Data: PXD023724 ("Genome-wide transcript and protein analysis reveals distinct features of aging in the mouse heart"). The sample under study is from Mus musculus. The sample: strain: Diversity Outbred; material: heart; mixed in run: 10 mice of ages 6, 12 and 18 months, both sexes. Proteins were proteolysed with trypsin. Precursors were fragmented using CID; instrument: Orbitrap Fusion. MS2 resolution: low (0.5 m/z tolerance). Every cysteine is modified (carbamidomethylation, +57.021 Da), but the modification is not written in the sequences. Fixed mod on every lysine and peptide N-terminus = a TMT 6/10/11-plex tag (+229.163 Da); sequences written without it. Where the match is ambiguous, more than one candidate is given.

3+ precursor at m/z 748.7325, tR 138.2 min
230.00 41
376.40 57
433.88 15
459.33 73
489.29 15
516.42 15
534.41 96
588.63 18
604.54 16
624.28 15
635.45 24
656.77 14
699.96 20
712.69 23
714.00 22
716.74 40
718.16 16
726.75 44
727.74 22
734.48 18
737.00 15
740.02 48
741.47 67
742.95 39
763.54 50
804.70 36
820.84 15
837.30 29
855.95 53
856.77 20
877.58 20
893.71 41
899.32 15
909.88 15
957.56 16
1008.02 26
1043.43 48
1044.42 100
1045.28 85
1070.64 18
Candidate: NDLGVGYLLLGDNDSAK with a sodium ion in place of a proton (+21.982 Da); the site is not settled
Match probability: 40%
Alternatives: none
Precursor neutral mass: 2243.176 Da
Annotation: 534.41 (y3); 459.33 (b2); 741.47 (b12^2+); 376.40 (y1); 855.95 (b14^2+); 763.54 (y5); 893.71 (y15^2+); 742.95 (precursor-H2O^3+); 837.30 (y14^2+); 635.45 (b10-H2O^2+); 1070.64 (y8); 957.56 (y7); 516.42 (y3-H2O)